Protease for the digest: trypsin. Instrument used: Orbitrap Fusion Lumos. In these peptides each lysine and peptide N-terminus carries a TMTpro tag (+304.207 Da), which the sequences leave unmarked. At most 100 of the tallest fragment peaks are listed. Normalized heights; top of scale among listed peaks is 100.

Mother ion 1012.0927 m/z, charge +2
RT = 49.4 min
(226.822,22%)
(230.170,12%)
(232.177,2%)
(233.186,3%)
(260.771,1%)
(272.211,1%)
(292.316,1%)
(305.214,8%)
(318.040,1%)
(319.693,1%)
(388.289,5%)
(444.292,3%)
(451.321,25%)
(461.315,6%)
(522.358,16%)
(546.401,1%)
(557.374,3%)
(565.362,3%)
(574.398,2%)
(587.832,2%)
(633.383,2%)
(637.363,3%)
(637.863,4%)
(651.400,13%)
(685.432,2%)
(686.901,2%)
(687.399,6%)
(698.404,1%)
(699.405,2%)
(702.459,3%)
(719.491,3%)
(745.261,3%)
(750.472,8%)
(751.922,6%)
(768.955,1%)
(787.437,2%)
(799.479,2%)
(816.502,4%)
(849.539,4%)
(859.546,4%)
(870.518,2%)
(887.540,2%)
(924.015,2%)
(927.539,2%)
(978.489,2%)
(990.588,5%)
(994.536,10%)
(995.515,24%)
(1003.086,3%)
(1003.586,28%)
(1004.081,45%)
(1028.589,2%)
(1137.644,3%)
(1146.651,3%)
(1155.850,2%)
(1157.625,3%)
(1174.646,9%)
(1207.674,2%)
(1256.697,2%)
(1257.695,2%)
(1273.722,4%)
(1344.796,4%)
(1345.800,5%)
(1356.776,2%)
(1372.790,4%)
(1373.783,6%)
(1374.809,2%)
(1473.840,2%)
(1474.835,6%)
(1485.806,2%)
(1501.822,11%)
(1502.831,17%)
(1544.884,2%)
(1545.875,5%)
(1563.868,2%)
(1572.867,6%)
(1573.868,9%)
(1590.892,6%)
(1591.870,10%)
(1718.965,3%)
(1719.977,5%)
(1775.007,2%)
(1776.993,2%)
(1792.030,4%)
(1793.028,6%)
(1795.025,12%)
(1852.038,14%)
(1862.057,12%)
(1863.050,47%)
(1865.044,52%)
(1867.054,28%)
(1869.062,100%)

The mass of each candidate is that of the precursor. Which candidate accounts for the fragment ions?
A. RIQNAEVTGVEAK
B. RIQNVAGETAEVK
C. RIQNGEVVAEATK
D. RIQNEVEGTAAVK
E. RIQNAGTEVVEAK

Answer: E, RIQNAGTEVVEAK. Matching the b and y ions to the spectrum gives 16 for A, 10 for B, 7 for C, 7 for D and 18 for E.

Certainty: secure, 99%
Ion assignments: 305.214 [tag ion] | 451.321 [y(1)] | 461.315 [b(1)] | 522.358 [y(2)] | 546.401 [a(2)] | 557.374 [b(2)-NH3] | 574.398 [b(2)] | 587.832 [b(8)++] | 637.363 [b(9)++] | 651.400 [y(3)] | 685.432 [b(3)-NH3] | 686.901 [b(10)++] | 702.459 [b(3)] | 750.472 [y(4)] | 799.479 [b(4)-NH3] | 816.502 [b(4)] | 849.539 [y(5)] | 859.546 [a(5)] | 870.518 [b(5)-NH3] | 887.540 [b(5)] | 927.539 [b(6)-NH3] | 1003.086 [parent-H2O++] | 1003.586 [parent-NH3++] | 1004.081 [parent-NH3++ isotope] | 1028.589 [b(7)-NH3] | 1146.651 [a(8)] | 1157.625 [b(8)-NH3] | 1174.646 [b(8)] | 1256.697 [b(9)-NH3] | 1257.695 [b(9)-NH3 isotope] | 1273.722 [b(9)] | 1344.796 [a(10)] | 1345.800 [a(10) isotope] | 1372.790 [b(10)] | 1373.783 [b(10) isotope] | 1473.840 [a(11)] | 1501.822 [b(11)] | 1502.831 [b(11) isotope] | 1544.884 [a(12)] | 1572.867 [b(12)] | 1573.868 [b(12) isotope]